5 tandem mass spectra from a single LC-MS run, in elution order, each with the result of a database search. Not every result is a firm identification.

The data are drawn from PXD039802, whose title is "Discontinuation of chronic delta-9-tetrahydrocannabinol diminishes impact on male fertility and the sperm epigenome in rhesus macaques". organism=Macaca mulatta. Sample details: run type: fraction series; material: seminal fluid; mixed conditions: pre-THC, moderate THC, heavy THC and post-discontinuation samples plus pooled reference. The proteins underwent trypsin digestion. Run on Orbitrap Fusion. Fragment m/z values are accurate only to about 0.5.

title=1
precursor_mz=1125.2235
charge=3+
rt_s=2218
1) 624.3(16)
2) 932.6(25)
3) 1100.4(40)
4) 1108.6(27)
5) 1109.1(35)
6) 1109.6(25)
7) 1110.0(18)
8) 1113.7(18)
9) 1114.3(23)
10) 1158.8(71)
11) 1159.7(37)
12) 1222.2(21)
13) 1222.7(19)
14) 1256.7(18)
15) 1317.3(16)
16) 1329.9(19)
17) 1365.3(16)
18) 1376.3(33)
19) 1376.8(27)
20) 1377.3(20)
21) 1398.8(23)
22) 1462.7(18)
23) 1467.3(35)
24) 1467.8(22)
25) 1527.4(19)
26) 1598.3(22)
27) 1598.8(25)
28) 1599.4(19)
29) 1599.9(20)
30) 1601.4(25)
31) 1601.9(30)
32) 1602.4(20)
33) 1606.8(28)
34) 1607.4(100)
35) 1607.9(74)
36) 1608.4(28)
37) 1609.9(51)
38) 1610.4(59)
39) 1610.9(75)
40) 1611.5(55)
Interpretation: [+304.2071]-HGENANGESGQSTNREQDLLSHEQK[+304.2071]
Posterior probability: 60%
Other possibilities: none
Measured neutral mass: 3372.649 Da
Interpreted peaks:
y5 932.6
b18 2+ 1108.6
b8 1113.7
y7 1158.8
y7 isotope 1159.7

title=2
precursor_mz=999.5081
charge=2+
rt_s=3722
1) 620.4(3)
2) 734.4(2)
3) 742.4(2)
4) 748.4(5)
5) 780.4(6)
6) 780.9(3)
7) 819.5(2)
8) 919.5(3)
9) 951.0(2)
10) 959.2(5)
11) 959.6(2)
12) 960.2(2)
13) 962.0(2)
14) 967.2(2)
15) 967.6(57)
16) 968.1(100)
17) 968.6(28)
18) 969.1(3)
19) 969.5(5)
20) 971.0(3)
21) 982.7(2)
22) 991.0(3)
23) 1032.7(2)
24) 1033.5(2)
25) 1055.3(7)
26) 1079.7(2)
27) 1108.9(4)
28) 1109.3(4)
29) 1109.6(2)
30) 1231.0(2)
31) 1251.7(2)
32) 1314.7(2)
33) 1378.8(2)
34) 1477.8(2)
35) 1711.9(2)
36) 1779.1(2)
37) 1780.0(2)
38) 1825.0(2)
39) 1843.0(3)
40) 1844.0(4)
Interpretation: [+304.2071]-SEVQAM[+15.9949]LGQSTEELR
Posterior probability: 90%
Other possibilities: none
Mods: a TMTpro tag on the N-terminus and oxidation on M6
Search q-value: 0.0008
Measured neutral mass: 1997.002 Da
Residues the ladder does not order: S1-E2, M6-L7, G8-Q9, S10-R15
Interpreted peaks:
b3 620.4
y6 734.4
b4 748.4
b5 819.5
y8 919.5
b7 1079.7
y13 1477.8

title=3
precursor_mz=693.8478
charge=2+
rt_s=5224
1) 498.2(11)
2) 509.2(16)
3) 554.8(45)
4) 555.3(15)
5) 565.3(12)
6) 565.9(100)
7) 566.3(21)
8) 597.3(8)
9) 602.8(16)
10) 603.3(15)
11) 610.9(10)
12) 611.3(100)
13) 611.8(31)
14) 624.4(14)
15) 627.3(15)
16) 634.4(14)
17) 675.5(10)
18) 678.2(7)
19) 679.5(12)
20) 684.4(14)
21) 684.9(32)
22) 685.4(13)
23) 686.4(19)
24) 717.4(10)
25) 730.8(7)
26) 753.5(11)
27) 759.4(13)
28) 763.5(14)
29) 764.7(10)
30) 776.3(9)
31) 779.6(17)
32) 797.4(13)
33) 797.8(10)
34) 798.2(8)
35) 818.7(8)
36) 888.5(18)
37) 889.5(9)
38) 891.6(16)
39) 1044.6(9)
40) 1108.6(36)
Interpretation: [+304.2071]-SIEEQGC[+57.0215]LF
Posterior probability: 90%
Other possibilities: none
Mods: a TMTpro tag on the N-terminus and carbamidomethylation on C7
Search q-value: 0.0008
Measured neutral mass: 1385.681 Da
Residues the ladder does not order: S1-E3, G6-C7, L8-F9
Interpreted peaks:
y5 624.4
b3 634.4
precursor-H2O 2+ 684.9
y6 753.5
b4 763.5
b5 891.6
b7 1108.6

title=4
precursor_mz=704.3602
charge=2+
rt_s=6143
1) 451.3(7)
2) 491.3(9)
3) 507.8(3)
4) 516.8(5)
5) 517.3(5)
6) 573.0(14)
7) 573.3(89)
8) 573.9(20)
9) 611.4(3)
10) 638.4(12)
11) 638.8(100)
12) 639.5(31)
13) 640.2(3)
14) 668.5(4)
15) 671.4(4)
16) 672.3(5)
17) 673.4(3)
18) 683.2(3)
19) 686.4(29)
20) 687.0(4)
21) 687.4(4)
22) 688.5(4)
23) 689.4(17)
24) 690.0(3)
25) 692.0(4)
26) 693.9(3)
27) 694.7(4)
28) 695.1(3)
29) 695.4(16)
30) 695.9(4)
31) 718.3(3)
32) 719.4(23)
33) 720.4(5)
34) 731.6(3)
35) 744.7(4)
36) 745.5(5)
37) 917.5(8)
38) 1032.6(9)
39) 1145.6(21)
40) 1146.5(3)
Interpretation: [+304.2071]-GEPMPSELML
Posterior probability: 85%
Other possibilities: none
Mods: a TMTpro tag on the N-terminus
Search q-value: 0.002
Measured neutral mass: 1406.706 Da
Residues the ladder does not order: G1-E2, P3-M4, P5-E7, M9-L10
Interpreted peaks:
b2 491.3
y6-H2O 671.4
y6 689.4
precursor-H2O 2+ 695.4
b4 719.4
b4 isotope 720.4
y8 917.5
b7 1032.6
b8 1145.6
b8 isotope 1146.5

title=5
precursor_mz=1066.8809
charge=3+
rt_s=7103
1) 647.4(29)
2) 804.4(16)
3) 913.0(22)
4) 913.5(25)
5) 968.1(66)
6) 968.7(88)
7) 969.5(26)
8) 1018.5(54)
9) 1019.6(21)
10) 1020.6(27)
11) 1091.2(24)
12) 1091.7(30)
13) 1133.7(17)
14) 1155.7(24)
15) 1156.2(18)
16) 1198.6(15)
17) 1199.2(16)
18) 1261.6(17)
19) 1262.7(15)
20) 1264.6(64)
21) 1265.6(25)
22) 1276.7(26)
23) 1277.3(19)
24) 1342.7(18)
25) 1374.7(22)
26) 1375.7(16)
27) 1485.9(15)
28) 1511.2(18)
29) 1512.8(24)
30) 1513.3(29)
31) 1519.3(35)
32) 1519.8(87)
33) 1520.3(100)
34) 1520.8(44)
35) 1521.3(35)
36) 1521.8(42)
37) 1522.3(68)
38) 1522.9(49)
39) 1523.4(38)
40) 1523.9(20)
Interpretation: [+304.2071]-EQELSEEDK[+304.2071]QLQDELEMLVER
Posterior probability: 99%
Other possibilities: none
Mods: a TMTpro tag on the N-terminus and a TMTpro tag on K9
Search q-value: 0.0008
Measured neutral mass: 3197.621 Da
Residues the ladder does not order: E1-L4, S5-E6, E7-D8, K9-Q10, L15-E16, M17-E20
Interpreted peaks:
y5 647.4
b4 804.4
b10 2+ 913.0
y13 2+ 968.1
y8 1018.5
y8 isotope 1019.6
b6 1020.6
b13 2+ 1091.2
y9 1133.7
b14 2+ 1155.7
y17 2+ 1198.6
y10 1261.6
y10 isotope 1262.7
b8 1264.6
b8 isotope 1265.6
b16 2+ 1276.7
y11 1374.7
y11 isotope 1375.7
b20 2+ 1512.8